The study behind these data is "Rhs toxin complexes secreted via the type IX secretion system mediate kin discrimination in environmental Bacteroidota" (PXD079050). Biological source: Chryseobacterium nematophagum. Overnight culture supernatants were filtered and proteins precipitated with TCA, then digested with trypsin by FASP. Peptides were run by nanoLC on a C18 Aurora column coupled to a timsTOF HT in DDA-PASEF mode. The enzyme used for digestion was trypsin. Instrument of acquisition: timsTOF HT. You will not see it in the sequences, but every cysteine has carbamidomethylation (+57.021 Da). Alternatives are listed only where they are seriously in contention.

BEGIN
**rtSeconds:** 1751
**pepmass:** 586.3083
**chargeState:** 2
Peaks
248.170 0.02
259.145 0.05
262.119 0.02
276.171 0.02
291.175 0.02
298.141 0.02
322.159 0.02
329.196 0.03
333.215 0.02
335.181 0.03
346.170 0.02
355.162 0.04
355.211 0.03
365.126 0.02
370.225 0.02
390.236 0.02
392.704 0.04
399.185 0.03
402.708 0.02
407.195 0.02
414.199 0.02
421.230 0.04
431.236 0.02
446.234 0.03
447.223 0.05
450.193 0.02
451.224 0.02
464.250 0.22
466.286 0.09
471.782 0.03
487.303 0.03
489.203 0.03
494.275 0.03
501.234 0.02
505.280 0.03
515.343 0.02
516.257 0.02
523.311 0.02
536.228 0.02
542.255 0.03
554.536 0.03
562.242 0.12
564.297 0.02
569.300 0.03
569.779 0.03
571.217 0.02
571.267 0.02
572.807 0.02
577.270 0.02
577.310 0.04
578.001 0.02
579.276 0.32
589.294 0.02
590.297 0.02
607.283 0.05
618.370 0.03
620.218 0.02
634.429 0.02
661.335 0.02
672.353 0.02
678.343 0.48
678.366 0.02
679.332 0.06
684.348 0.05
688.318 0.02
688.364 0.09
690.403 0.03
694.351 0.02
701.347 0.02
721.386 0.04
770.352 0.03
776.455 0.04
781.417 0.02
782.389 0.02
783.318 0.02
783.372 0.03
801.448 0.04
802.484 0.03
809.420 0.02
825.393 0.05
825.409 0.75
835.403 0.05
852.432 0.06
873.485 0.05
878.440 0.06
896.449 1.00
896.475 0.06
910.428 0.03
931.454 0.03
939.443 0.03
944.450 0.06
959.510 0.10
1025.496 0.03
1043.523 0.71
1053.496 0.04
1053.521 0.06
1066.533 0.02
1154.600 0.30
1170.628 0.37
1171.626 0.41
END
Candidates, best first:
1) KFAFVDTTSR (confidence 0.99)
PTMs: none
Calculated mass: 1170.6033 Da
Precursor error: -1.1 ppm
Explained intensity: 53%
Bonds covered: 7 of 9
Precursor neutral mass: 1170.602 Da
Stretches of unproven order: T8-R10
Peak assignments: {"259.15": "b(2)-NH3+", "276.17": "b(2)+", "329.20": "b(3)-H2O+", "346.17": "y(3)-NH3+", "446.23": "y(4)-H2O+", "447.22": "y(4)-NH3+", "464.25": "y(4)+", "494.28": "b(4)+", "562.24": "y(5)-NH3+", "577.31": "precursor-H2O++", "579.28": "y(5)+", "678.34": "y(6)+", "809.42": "b(7)+", "825.41": "y(7)+", "878.44": "y(8)-H2O+", "896.45": "y(8)+", "1025.50": "y(9)-H2O+", "1043.52": "y(9)+"}